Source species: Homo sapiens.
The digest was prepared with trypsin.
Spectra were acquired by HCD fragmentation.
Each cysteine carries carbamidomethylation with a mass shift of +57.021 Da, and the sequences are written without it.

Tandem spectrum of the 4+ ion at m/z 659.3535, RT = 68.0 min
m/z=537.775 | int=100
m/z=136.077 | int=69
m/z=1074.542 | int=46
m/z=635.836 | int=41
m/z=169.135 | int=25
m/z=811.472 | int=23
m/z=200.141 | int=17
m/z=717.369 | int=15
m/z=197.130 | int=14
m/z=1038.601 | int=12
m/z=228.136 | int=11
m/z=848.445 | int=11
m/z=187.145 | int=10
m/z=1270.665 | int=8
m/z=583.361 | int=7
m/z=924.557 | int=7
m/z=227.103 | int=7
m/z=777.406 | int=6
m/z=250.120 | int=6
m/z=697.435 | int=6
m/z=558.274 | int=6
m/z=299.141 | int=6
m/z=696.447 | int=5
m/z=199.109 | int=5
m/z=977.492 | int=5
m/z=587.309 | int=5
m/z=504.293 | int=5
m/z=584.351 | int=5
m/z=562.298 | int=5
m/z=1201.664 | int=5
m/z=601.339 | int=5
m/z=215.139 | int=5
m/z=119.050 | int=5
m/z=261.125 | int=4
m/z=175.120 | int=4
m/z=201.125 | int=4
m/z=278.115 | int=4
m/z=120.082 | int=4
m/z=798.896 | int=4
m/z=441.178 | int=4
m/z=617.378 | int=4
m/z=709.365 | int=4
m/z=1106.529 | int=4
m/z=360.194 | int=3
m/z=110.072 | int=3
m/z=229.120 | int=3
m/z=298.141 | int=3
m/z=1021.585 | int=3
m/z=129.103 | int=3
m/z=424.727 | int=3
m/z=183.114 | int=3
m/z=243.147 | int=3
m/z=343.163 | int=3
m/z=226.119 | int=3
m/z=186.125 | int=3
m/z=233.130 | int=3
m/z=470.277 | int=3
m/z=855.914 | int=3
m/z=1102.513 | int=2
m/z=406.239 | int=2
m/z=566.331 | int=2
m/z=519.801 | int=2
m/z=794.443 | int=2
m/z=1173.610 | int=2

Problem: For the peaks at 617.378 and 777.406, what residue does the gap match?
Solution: The gap equals 160.028 and corresponds to cysteine (C) with carbamidomethylation, which has a residue mass of 160.031.

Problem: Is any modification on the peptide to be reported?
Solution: No, nothing to report.

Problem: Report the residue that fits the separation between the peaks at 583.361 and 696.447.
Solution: Between the peaks lies a gap of 113.086, matching leucine or isoleucine (L/I), for which the residue mass is 113.084.

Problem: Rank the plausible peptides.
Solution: NLNKIIDINYYPVPEACLSNKR (almost certain)

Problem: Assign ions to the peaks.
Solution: 175.120 = y1 | 504.293 = y4 | 617.378 = y5 | 777.406 = y6 | 848.445 = y7 | 424.727 = y7^2+ | 977.492 = y8 | 1074.542 = y9 | 537.775 = y9^2+ | 1173.610 = y10 | 587.309 = y10^2+ | 1270.665 = y11 | 635.836 = y11^2+ | 717.369 = y12^2+ | 798.896 = y13^2+ | 228.136 = b2 | 470.277 = b4 | 583.361 = b5 | 696.447 = b6 | 811.472 = b7 | 406.239 = b7^2+ | 924.557 = b8 | 1038.601 = b9 | 519.801 = b9^2+ | 1201.664 = b10 | 601.339 = b10^2+ | 566.331 = b5-NH3 | 794.443 = b7-NH3 | 200.141 = a2 | 169.135 = internal-PV-CO | 183.114 = internal-LS-H2O | 197.130 = internal-PV | 199.109 = internal-PE-CO | 201.125 = internal-LS | 227.103 = internal-PE | 229.120 = internal-ID | 233.130 = internal-YP-CO | 243.147 = internal-NK | 250.120 = internal-NY-CO | 261.125 = internal-YP | 278.115 = internal-NY | 298.141 = internal-PEA | 343.163 = internal-DIN | 360.194 = internal-YPV | 441.178 = internal-NYY | 136.077 = imm. Y

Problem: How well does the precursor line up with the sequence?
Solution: Expected m/z 659.3482; deviation +8.1 ppm.

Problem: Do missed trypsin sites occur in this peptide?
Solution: Missed sites: 2, after K4 and K21.

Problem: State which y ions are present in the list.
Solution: y1, y4, y5, y6, y7, y8, y9, y10, y11, y12 and y13.

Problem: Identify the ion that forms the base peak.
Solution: m/z 537.775: y9^2+, the last 9 residues (PEACLSNKR), charge 2+.